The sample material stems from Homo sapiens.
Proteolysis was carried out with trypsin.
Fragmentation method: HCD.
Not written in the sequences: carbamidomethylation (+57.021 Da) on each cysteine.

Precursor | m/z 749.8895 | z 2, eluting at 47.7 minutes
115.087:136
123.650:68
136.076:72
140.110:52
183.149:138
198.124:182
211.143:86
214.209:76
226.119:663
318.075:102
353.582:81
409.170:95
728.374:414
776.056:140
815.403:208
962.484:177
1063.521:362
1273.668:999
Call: PQPLTFSPSWGGPK
Assignment confidence: 0.90
PTMs: none | Chemical formula: C71H103N17O19 | Theoretical neutral mass: 1497.7616 Da | Precursor error: +1.9 ppm | Bonds covered: 5 of 13 | Source protein: Transcription factor 19 (TCF19, Q9Y242) | Measured neutral mass: 1497.764 Da | Order not fixed by the main ion series: P1-Q2, P3-L4, P8-K14
Annotated peaks: 728.374: y7, 815.403: y8, 962.484: y9, 1063.521: y10, 1273.668: y12, 226.119: b2, 198.124: a2, 183.149: internal PL-CO, 211.143: internal PL